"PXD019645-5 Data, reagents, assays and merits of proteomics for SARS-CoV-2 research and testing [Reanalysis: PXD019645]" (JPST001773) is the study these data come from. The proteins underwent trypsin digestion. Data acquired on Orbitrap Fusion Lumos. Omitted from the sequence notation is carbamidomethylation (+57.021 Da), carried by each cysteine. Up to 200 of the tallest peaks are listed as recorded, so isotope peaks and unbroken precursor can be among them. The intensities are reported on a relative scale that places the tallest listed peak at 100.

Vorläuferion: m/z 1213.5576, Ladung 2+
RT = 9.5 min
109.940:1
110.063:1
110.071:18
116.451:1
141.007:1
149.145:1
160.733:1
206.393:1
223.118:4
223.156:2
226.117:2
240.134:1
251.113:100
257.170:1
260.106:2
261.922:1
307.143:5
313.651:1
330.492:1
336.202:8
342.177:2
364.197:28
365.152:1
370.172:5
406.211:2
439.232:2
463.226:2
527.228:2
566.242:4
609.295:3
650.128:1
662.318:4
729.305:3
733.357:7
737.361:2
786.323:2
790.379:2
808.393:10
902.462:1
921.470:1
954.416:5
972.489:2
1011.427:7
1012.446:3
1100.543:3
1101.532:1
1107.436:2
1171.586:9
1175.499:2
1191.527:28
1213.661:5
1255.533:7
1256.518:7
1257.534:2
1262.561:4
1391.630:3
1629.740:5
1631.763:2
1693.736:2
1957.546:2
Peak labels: 251.113 (b2), 364.197 (b3), 1191.527 (y10-CH4SO), 110.071 (immonium H), 1171.586 (b14), 336.202 (a3), 1255.533 (y10), 1011.427 (y8), 733.357 (b8), 954.416 (y7), 307.143 (y2), 370.172 (internal PSGGA), 1629.740 (y16-CH4SO), 566.242 (y4), 223.118 (a2), 662.318 (b7), 1262.561 (y11-CH4SO), 1100.543 (b13), 729.305 (y5), 406.211 (y3), 527.228 (internal PM(ox)GPQ), 1693.736 (y16), 226.117 (internal PQ), 439.232 (internal PAAGAA), 260.106 (internal CV), 972.489 (b11), 240.134 (internal APA)
First choice: (ac)-AHIPSGGAPAAGAAPM(ox)GPQYCVCK (prob. 0.99)
Formula: C103H160N30O32S3
Precursor mass error: +1.2 ppm
Matched intensity: 79%
Cleavages seen: 13 of 23
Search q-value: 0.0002
Neutral mass: 2425.101 Da
Residues whose order the peaks leave open: A1-H2, P4-G7, P9-A11, G12-A13, P15-M16, P18-Q19, C23-K24